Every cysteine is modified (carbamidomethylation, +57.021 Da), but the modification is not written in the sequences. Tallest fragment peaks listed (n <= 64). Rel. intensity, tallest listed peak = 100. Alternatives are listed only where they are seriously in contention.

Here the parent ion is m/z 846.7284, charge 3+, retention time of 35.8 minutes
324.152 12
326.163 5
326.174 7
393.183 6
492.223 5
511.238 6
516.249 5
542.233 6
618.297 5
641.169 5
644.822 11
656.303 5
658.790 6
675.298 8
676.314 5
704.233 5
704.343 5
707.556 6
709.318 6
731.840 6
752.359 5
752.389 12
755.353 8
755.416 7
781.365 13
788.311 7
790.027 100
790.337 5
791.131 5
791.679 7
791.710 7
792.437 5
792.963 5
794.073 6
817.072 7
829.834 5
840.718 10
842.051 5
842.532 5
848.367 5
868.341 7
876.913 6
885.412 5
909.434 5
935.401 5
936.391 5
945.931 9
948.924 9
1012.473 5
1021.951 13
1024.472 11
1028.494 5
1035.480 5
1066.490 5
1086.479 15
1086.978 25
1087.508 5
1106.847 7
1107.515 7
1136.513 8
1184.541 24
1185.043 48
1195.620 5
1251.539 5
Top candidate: AVPVEFQEHHLSEVQNMASEEK
P(correct): 90%
Could also be: n/a
PTMs: none | Formula: C109H168N30O38S | Mass error: -8.8 ppm | Matched intensity: 45% | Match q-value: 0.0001 | Precursor neutral mass: 2537.163 Da | Residues the ladder does not order: A1-V2, P3-V4, F6-L11, S12-E13, Q15-A18, S19-K22
Matched peaks: [(492.223, "y4"), (936.391, "y8"), (1035.480, "y9"), (1251.539, "y11"), (1021.951, "y17^2"), (1086.479, "y18^2"), (1184.541, "y20^2"), (790.027, "y20^3"), (752.359, "b13^2"), (790.337, "y7-H2O"), (840.718, "p-H2O^3"), (1086.978, "y18^2 13C"), (1185.043, "y20^2 13C")]

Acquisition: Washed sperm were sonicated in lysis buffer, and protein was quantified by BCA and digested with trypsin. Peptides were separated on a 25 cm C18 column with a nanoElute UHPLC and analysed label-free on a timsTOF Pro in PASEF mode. Conditions of this sample: organism: Macaca fascicularis; material: sperm. Proteolysis was carried out with trypsin. Recorded on timsTOF Pro.